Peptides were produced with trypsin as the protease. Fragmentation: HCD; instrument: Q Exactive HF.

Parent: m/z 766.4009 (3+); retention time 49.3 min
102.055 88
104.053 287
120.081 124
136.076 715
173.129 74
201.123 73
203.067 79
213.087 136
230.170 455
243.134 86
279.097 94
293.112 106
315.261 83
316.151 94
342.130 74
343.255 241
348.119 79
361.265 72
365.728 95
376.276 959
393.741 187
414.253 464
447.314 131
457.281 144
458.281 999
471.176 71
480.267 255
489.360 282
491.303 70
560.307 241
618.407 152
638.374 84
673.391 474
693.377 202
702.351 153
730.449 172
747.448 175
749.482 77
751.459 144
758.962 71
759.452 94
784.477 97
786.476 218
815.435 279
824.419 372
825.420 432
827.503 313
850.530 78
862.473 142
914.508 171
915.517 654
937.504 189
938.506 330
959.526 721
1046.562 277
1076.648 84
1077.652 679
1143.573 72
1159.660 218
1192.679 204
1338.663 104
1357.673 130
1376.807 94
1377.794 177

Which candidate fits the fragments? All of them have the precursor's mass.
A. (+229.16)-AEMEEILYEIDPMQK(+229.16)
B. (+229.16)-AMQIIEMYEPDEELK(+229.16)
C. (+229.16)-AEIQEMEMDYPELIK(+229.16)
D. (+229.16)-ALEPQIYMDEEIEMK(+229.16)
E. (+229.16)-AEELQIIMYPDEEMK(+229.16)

The answer is (+229.16)-AMQIIEMYEPDEELK(+229.16), option B.

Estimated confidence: near certain
Peak identities: 376.276: y1, 959.526: y6, 136.076: Imm-Y, 915.517: b6, 673.391: b4, 230.170: intact tag, 104.053: Imm-M, 489.360: y2, 1046.562: b7, 480.267: y6++, 560.307: b3, 786.476: b5, 747.448: y4, 618.407: y3, 862.473: y5, 1338.663: b9, 102.055: Imm-E, 342.130: int EPD, 471.176: int EPDE